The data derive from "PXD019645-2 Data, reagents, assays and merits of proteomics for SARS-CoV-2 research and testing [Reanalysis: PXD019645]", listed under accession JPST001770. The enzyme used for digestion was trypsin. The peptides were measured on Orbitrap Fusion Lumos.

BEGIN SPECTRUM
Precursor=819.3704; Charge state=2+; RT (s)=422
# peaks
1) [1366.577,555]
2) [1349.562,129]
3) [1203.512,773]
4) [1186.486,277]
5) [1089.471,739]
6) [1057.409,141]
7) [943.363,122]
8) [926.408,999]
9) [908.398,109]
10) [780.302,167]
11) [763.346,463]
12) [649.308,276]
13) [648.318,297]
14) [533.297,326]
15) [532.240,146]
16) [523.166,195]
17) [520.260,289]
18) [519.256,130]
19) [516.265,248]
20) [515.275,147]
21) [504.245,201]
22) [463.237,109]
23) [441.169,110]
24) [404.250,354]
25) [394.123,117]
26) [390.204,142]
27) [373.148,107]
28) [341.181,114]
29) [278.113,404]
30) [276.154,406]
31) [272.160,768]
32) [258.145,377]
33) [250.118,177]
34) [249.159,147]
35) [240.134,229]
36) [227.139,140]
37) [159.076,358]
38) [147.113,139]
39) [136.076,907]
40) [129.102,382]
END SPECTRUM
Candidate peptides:
* TGLYNYYDDEKEK: 99%
Modifications: none; Chemical formula: C73H104N16O27; Calculated mass: 1636.7257 Da; Precursor error: +0.3 ppm; Explained intensity: 79%; Precursor neutral mass: 1636.726 Da; Order taken from the database: T1-G2
Marked peaks: 147.113 = y1; 276.154 = y2; 404.250 = y3; 533.297 = y4; 648.318 = y5; 763.346 = y6; 926.408 = y7; 1089.471 = y8; 1203.512 = y9; 1366.577 = y10; 159.076 = b2; 272.160 = b3; 129.102 = y1-H2O; 258.145 = y2-H2O; 516.265 = y4-NH3; 908.398 = y7-H2O; 1186.486 = y9-NH3; 1349.562 = y10-NH3; 532.240 = b5-NH3; 250.118 = int. YN-CO; 278.113 = int. YN; 394.123 = int. YDD; 523.166 = int. YDDE; 136.076 = imm. Y